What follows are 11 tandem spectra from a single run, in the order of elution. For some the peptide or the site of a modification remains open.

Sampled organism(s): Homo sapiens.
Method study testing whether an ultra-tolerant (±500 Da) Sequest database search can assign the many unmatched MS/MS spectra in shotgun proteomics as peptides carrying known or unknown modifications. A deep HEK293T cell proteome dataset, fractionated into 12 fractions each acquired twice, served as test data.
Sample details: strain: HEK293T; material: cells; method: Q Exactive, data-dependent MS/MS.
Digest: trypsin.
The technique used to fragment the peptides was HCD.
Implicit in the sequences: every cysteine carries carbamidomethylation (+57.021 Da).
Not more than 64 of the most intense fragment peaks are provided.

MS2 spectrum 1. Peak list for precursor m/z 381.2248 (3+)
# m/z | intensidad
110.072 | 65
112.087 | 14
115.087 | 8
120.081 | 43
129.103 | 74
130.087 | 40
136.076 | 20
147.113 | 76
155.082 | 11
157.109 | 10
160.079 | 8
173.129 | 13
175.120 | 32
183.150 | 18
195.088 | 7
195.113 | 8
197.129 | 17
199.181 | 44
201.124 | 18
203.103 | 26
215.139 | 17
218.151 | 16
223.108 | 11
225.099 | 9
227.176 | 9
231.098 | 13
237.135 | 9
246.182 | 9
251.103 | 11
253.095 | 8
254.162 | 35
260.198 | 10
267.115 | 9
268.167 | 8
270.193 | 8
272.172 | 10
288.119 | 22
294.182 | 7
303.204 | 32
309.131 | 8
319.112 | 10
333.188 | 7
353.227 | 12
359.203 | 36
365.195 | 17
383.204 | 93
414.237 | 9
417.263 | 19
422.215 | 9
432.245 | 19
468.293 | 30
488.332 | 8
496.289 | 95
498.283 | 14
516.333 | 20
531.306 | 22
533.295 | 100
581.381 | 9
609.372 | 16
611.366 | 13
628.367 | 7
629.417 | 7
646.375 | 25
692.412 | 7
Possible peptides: {"RPELLTEGVK": 0.99}
From protein: General transcription factor II-I repeat domain-containing protein 1 (GTF2IRD1, Q9UHL9)
Species: Homo sapiens
Ions assigned:
imm. R-NH3	112.087
y1-H2O	129.103
y1-NH3	130.087
y1	147.113
int LT-H2O	197.129
int LL-CO	199.181
int TE-CO	203.103
int LT	215.139
int LL	227.176
int TE	231.098
b2-NH3	237.135
y2	246.182
b2	254.162
int TEG	288.119
y3	303.204
b3-H2O	365.195
b3	383.204
y4-H2O	414.237
y4	432.245
a4	468.293
b4	496.289
b9^2+	498.283
y5	533.295
a5	581.381
b5	609.372
y6-H2O	628.367
y6	646.375
b6-H2O	692.412

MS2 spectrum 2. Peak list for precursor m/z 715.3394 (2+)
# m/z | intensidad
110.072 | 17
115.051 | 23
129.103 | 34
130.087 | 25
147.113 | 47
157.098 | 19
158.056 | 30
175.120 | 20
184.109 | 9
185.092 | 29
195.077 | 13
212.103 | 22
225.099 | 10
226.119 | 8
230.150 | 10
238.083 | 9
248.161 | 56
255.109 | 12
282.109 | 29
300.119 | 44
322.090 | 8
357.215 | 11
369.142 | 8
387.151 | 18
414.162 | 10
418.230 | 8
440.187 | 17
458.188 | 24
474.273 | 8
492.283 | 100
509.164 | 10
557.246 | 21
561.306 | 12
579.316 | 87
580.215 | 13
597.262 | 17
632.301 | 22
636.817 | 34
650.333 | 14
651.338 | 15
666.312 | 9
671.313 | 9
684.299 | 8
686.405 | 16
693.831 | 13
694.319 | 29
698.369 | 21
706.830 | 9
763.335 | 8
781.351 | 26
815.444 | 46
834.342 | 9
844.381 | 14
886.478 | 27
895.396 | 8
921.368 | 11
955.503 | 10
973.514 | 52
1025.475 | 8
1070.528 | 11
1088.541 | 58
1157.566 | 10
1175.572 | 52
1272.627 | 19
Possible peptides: {"(+43.01)-NPSDSAVHSPFTK": 0.99}
From protein: Ubiquitin-associated protein 2-like (UBAP2L, Q14157)
Species: Homo sapiens
Ions assigned:
imm. H	110.072
y1-H2O	129.103
y1-NH3	130.087
y1	147.113
int PS-CO	157.098
b1	158.056
int PS	185.092
int HS	225.099
y2-H2O	230.150
b2-NH3	238.083
y2	248.161
b2	255.109
int PSD-H2O	282.109
int PSD	300.119
int PSDS	387.151
int PSDSA	458.188
y4-H2O	474.273
y4	492.283
y5-H2O	561.306
y5	579.316
y12^2+	636.817
y6-H2O	698.369
p-NH3^2+	706.830
y7	815.444
b8-NH3	834.342
y8	886.478
b9-NH3	921.368
y9-H2O	955.503
y9	973.514
y10-H2O	1070.528
y10	1088.541
y11-H2O	1157.566
y11	1175.572
y12	1272.627

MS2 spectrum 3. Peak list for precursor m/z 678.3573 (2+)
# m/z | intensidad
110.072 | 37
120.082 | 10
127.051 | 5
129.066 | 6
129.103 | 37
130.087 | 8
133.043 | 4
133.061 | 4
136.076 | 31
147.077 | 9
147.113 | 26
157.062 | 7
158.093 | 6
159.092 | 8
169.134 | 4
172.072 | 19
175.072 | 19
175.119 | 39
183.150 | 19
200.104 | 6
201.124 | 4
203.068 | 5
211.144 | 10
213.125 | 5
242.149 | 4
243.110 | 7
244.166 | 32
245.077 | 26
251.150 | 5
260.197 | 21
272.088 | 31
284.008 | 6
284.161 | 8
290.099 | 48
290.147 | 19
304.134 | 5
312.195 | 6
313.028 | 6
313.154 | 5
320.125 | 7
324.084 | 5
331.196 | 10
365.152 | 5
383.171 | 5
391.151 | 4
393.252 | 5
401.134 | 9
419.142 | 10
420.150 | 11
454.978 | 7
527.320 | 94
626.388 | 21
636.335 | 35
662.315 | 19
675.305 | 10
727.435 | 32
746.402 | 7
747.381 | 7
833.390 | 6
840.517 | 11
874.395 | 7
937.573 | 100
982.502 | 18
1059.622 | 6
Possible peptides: {"SSDQ(+0.98)PLTVPVSPK": 0.99}
From protein: Targeting protein for Xklp2 (TPX2, Q9ULW0)
Species: Homo sapiens
Ions assigned:
y1-H2O	129.103
y1-NH3	130.087
a2	147.077
y1	147.113
b2-H2O	157.062
b2	175.072
int PL-CO	183.150
int TV	201.124
int SD	203.068
int PL	211.144
y2	244.166
int DQ(+0.98)	245.077
b3-H2O	272.088
int PVS	284.161
b3	290.099
int PLT	312.195
y3	331.196
b4-H2O	401.134
b4	419.142
y5	527.320
y6	626.388
y7	727.435
y8	840.517
y9	937.573

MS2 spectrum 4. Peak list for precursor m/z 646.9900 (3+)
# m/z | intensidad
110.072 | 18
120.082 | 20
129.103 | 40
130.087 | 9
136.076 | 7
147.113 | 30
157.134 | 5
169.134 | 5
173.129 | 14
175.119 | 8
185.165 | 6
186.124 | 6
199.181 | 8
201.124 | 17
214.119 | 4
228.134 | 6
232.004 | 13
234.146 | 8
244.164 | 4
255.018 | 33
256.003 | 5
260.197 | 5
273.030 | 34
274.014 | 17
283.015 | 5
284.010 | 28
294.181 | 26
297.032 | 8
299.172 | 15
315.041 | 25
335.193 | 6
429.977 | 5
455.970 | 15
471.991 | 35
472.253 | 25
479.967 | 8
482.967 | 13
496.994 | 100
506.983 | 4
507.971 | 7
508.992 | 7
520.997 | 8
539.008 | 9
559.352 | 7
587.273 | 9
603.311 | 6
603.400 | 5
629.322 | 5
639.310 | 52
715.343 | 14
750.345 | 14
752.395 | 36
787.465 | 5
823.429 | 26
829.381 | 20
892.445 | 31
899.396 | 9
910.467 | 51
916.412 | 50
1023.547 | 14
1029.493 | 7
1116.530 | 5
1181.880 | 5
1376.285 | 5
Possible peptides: {"(-17.03)-QERLEIASLSNQDHTSK": 0.99}
From protein: eIF-2-alpha kinase GCN2 (EIF2AK4, Q9P2K8)
Species: Homo sapiens
Ions assigned:
imm. H	110.072
y1-H2O	129.103
y1-NH3	130.087
y1	147.113
int SL-CO	173.129
int SL	201.124
y2	234.146
y3	335.193
y4	472.253
y5	587.273
b5	639.310
y6	715.343
b6	752.395
b7	823.429
y7	829.381
b8-H2O	892.445
b8	910.467
y8	916.412
b9	1023.547
y9	1029.493
y10	1116.530

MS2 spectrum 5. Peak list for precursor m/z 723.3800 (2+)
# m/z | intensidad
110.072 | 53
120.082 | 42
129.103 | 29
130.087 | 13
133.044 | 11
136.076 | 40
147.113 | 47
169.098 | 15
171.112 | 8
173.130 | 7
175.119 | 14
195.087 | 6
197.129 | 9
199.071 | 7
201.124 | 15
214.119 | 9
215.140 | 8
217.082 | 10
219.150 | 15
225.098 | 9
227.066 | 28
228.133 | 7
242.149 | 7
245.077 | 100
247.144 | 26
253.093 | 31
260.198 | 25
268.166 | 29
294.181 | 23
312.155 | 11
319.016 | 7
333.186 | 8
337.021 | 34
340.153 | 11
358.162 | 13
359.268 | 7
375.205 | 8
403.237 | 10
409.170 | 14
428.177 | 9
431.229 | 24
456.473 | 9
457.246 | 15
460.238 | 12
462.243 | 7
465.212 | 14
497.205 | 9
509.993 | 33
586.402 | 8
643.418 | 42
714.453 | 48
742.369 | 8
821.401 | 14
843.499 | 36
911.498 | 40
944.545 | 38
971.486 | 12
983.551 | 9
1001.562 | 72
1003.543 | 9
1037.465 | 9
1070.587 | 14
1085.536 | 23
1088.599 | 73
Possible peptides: {"EDLSGTQ(+0.98)AGLNVIK": 0.99}
From protein: Cilia- and flagella-associated protein 298 (CFAP298, P57076)
Species: Homo sapiens
Ions assigned:
y1-H2O	129.103
y1-NH3	130.087
y1	147.113
int GL	171.112
int LS-CO	173.130
int LS	201.124
int NV	214.119
a2	217.082
b2-H2O	227.066
int LN	228.133
int AGL	242.149
b2	245.077
y2	260.198
b3-H2O	340.153
b3	358.162
y3	359.268
y6	643.418
y7	714.453
y8	843.499
y9	944.545
y10-H2O	983.551
y10	1001.562
y11-H2O	1070.587
y11	1088.599

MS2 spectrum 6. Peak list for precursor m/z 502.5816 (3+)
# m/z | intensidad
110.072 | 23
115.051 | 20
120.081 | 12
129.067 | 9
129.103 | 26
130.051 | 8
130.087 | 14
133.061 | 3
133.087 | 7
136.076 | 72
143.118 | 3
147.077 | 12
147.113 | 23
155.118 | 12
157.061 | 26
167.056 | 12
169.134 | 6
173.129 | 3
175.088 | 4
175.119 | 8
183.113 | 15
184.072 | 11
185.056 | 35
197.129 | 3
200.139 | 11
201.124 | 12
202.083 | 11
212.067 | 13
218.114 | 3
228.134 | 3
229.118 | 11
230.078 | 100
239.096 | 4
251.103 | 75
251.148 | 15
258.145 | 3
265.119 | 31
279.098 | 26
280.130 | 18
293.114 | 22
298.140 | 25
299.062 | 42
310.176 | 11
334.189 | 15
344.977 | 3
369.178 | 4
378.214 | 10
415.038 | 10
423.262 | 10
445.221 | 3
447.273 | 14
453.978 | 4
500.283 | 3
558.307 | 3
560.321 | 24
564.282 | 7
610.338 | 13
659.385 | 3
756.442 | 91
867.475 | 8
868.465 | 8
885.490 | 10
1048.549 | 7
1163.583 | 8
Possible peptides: {"NN(+0.98)IDYEPVHLYK": 0.70, "N(+0.98)NIDYEPVHLYK": 0.25}
The peaks do not settle the modification site.
From protein: 5'-nucleotidase domain-containing protein 3 (NT5DC3, Q86UY8)
Species: Homo sapiens
Ions assigned (top candidate):
imm. H	110.072
y1-H2O	129.103
y1-NH3	130.087
imm. Y	136.076
y2-NH3^2+	147.077
y1	147.113
int PV-CO	169.134
int PV	197.129
int N(+0.98)I-CO	201.124
a2	202.083
b2-H2O	212.067
int N(+0.98)I	229.118
b2	230.078
int DY-CO	251.103
int YE-CO	265.119
int DY	279.098
int YE	293.114
y2	310.176
int PVH	334.189
y3	423.262
int PVHL	447.273
y4	560.321
int PVHLY	610.338
y5	659.385
y6	756.442
y7-H2O	867.475
y7-NH3	868.465
y7	885.490
y8	1048.549
y9	1163.583

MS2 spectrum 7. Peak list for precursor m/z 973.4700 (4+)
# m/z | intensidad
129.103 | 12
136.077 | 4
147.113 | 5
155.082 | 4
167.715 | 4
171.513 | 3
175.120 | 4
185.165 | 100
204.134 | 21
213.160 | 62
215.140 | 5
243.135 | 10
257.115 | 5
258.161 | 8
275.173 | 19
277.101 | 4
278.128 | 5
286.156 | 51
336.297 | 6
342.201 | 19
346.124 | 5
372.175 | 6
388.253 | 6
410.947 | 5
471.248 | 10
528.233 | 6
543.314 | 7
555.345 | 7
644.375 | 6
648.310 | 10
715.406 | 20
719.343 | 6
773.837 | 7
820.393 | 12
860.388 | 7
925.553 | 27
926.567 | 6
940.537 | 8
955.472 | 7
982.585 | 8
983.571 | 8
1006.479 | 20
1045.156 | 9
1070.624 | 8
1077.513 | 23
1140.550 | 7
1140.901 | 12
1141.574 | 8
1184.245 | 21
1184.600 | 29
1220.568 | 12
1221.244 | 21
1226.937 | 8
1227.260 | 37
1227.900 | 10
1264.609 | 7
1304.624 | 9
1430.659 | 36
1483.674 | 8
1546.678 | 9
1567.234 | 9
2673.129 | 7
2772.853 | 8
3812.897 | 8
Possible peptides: {"VLEESSIENQDVSQERPHSN(+0.98)GELQDSGPLAQQLAGK": 0.50, "VLEESSIENQDVSQERPHSNGELQ(+0.98)DSGPLAQQLAGK": 0.10, "VLEESSIEN(+0.98)QDVSQERPHSNGELQDSGPLAQQLAGK": 0.10, "VLEESSIENQ(+0.98)DVSQERPHSNGELQDSGPLAQQLAGK": 0.10}
The peaks do not settle the modification site.
Ions assigned (top candidate):
y1-H2O	129.103
y1	147.113
int GP	155.082
a2	185.165
y2	204.134
b2	213.160
int LE-CO	215.140
int LE	243.135
y3	275.173
b3	342.201
int EES	346.124
int LEE	372.175
y4	388.253
b4	471.248
y6	644.375
y7	715.406
b23^3+	860.388
y9	925.553
y10	982.585
y29^3+	1045.156
y32^3+	1140.901
y35^3+	1264.609
b13	1430.659
b27^2+	1483.674
y29^2+	1567.234

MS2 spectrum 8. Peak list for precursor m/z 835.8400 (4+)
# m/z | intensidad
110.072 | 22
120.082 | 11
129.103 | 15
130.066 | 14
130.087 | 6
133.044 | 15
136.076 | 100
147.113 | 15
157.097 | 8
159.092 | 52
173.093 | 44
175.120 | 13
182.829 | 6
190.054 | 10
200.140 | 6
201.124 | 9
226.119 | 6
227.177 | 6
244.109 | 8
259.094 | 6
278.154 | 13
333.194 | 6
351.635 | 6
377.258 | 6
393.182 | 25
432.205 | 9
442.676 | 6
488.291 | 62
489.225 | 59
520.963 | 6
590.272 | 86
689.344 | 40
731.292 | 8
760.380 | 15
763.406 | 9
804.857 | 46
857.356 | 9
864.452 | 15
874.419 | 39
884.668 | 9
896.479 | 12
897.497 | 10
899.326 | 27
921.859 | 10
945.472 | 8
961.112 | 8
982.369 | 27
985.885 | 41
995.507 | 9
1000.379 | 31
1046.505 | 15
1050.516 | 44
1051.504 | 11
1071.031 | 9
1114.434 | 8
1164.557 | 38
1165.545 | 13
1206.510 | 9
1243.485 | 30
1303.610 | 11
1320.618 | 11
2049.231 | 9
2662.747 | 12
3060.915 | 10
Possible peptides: {"RQDSEDHSSDMFNYEEYCTANAVTGPCR selected as M+1": 0.85}
From protein: Kunitz-type protease inhibitor 2 (SPINT2, O43291)
Species: Homo sapiens
Ions assigned:
imm. H	110.072
imm. F	120.082
imm. C(cam)	133.044
imm. Y	136.076
y1	175.120
y3	432.205
y4	489.225
y5	590.272
y6	689.344
b6	731.292
y7	760.380
y8	874.419
y9	945.472
b16^2+	985.885
y10	1046.505

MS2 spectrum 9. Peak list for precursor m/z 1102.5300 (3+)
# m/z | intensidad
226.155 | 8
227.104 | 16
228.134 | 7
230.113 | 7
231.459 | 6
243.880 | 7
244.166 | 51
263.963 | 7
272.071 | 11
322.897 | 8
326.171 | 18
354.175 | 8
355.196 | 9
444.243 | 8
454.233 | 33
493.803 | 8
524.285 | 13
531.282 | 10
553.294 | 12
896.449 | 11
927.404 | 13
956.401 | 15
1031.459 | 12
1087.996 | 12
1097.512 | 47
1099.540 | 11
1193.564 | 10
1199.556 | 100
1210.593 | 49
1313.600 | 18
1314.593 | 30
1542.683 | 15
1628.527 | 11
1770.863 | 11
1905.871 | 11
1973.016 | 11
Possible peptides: {"ECGQPAGQVAVLPEVQVTQNPANEQESAEPK selected as M+1": 0.70, "ECGQPAGQVAVLPEVQ(+0.98)VTQNPANEQESAEPK": 0.15}
Deamidation and a 13C precursor both add about 1 Da.
From protein: Histone-lysine N-methyltransferase 2A (KMT2A, Q03164)
Species: Homo sapiens
Ions assigned (top candidate):
y2-H2O	226.155
int PE	227.104
int QV	228.134
int TQ	230.113
y2	244.166
b2-H2O	272.071
int PEV	326.171
int GQPA	354.175
y3-H2O	355.196
y4	444.243
int PEVQ	454.233
int PAGQVA	524.285
y5	531.282
b9	927.404
y9	1031.459
b11	1097.512
b12-NH3	1193.564
y11	1199.556
b12	1210.593
y12	1313.600
y12 13C	1314.593
y14	1542.683

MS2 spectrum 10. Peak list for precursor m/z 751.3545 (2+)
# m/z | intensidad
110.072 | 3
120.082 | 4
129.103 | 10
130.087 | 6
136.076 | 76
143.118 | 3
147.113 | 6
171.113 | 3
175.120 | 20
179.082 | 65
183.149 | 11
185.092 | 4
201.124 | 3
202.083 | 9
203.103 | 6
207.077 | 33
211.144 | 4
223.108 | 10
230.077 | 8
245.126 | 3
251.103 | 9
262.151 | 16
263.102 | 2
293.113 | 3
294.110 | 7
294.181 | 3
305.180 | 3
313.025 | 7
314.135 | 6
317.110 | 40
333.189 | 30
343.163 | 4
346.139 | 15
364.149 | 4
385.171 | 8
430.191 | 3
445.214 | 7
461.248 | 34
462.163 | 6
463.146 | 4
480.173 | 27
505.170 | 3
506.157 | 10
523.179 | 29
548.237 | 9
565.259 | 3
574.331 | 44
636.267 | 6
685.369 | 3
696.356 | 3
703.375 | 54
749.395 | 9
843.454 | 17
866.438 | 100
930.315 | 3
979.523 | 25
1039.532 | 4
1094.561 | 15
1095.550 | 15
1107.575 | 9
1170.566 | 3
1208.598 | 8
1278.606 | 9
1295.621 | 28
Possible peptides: {"(+43.01)-YSNDLYELQASR": 0.99}
From protein: Host cell factor 1 (HCFC1, P51610)
Species: Homo sapiens
Ions assigned:
imm. Y	136.076
y1	175.120
a1	179.082
int SN	202.083
b1	207.077
int ND	230.077
y2-NH3	245.126
y2	262.151
int YE	293.113
b2	294.110
int SND	317.110
y3	333.189
int NDL	343.163
int SNDL	430.191
y4	461.248
b4-H2O	505.170
b4-NH3	506.157
b4	523.179
y5	574.331
b5	636.267
y6-H2O	685.369
y6	703.375
y7	866.438
y8	979.523
y9	1094.561
y10	1208.598
y11-NH3	1278.606
y11	1295.621

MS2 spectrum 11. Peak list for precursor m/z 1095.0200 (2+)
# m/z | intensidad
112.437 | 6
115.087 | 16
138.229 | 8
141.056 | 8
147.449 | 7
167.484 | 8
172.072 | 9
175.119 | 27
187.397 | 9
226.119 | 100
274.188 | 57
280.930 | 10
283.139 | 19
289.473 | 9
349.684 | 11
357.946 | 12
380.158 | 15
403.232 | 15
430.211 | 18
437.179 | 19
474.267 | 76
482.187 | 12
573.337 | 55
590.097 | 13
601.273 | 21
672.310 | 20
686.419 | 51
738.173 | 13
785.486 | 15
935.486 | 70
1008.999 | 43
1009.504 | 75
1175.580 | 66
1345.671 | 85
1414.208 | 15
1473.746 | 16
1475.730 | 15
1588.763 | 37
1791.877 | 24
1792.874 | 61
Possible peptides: {"GNPQGFN(+0.98)QGLDCDVIVAEVR": 0.95}
From protein: N(6)-adenosine-methyltransferase catalytic subunit METTL3 (METTL3, Q86U44)
Species: Homo sapiens
Ions assigned:
b2	172.072
y1	175.119
int PQ	226.119
y2	274.188
int PQG	283.139
b4-NH3	380.158
y3	403.232
int PQGF	430.211
b5-NH3	437.179
y4	474.267
y5	573.337
b6	601.273
y6	686.419
y7	785.486
y10	1175.580
y12	1345.671
y13	1473.746
y14	1588.763
y16	1792.874